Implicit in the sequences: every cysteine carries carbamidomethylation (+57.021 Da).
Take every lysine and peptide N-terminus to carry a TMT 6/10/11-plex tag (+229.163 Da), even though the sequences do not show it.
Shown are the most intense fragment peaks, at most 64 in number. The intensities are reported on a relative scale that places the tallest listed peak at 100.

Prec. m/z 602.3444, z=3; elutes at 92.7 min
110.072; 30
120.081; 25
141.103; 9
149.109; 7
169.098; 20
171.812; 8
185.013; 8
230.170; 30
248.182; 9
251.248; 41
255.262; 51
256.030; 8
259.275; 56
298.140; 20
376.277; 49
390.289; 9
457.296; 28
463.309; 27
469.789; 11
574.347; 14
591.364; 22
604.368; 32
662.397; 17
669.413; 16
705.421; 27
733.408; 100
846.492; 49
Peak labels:
* 733.408 = b5
* 376.277 = y1
* 846.492 = b6
* 604.368 = b4
* 230.170 = intact tag
* 457.296 = b3
* 463.309 = y2
* 120.081 = Imm-F
* 591.364 = y3
* 169.098 = PA internal
* 298.140 = PAE internal
* 662.397 = y4
* 574.347 = y3-NH3
* 141.103 = PA-CO internal
Top candidate: GVAFELPAEAQSK (near certain, 99%)
Calculated mass: 1804.0136 Da
Precursor error: -1.3 ppm
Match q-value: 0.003
Species: Mus musculus
Residues whose order the peaks leave open: G1-A3, P7-E9

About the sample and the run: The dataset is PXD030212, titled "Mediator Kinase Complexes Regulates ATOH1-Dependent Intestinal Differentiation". Species of origin: Mus musculus. Protease: trypsin. The instrument was Orbitrap Exploris 480.